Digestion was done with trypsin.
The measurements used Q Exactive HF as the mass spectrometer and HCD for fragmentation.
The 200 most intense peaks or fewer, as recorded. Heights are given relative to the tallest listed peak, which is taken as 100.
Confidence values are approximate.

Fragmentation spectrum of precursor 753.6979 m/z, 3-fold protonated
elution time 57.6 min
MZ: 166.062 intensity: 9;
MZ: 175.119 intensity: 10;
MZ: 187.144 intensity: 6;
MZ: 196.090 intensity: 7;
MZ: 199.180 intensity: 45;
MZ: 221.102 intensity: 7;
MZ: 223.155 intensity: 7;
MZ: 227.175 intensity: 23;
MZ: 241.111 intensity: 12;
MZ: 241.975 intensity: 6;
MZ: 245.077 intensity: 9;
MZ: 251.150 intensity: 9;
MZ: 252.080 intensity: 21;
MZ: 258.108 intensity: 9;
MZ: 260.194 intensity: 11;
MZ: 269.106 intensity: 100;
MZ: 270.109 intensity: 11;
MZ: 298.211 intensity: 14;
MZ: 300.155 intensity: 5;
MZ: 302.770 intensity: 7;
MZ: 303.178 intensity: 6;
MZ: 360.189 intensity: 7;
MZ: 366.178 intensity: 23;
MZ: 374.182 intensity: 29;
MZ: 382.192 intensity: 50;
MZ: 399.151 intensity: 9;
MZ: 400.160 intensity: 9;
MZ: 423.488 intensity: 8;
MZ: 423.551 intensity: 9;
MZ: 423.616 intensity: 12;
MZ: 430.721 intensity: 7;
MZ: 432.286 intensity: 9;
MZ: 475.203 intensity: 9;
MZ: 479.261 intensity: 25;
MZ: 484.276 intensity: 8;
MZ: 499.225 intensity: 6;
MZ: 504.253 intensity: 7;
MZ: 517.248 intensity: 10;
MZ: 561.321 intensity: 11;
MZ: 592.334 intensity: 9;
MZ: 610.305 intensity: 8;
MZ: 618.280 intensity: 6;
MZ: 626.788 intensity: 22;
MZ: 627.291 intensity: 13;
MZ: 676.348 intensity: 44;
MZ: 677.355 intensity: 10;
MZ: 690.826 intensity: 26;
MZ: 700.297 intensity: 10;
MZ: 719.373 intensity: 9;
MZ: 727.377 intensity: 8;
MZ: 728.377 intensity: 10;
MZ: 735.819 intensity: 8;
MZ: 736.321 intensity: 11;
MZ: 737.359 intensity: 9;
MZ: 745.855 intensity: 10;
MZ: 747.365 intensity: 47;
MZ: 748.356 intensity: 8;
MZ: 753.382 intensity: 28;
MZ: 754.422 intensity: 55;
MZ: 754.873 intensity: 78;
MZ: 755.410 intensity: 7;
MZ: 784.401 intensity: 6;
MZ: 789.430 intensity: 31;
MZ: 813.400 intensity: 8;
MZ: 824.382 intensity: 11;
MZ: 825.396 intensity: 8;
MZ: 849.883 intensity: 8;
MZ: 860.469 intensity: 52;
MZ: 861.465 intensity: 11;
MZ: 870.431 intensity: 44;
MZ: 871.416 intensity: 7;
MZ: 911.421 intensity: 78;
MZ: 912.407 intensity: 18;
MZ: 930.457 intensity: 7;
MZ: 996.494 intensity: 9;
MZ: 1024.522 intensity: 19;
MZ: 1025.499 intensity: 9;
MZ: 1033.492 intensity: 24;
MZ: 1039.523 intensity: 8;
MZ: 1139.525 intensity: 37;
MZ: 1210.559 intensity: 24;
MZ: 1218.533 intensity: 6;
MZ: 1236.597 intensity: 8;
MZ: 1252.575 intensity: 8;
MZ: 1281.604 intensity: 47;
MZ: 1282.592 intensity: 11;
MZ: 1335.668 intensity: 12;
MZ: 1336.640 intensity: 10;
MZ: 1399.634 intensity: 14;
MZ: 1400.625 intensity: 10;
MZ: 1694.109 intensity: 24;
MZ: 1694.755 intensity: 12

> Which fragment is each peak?
260.194 = y2; 432.286 = y4; 561.321 = y5; 676.348 = y6; 789.430 = y7; 860.469 = y8; 504.253 = y9++; 1236.597 = y11; 825.396 = y14++; 269.106 = b2; 382.192 = b3; 610.305 = b5; 747.365 = b6; 374.182 = b6++; 430.721 = b7++; 1252.575 = b10; 626.788 = b10++; 1399.634 = b11; 700.297 = b11++; 735.819 = b12++; 849.883 = b14++; 748.356 = y13-NH3++; 930.457 = y16-H2O++; 618.280 = b10-NH3++; 241.111 = a2; 300.155 = internal AID; 366.178 = internal IDH; 479.261 = internal HLID; 270.109 = b2 iso1; 627.291 = b10++ iso1; 677.355 = y6 iso1; 736.321 = b12++ iso1; 861.465 = y8 iso1

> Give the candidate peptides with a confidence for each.
MHLIDHIYDNM(ox)AIDEATIK
Probability: 0.99
Further peaks fit a co-eluting peptide: LIAADISSSFAEQR, charge 2, m/z 754.39; its peaks: 175.119 = y1; 227.175 = b2; 298.211 = b3; 303.178 = y2; 484.276 = b5; 737.359 = y6; 824.382 = y7; 911.421 = y8; 1139.525 = y10; 1210.559 = y11; 1281.604 = y12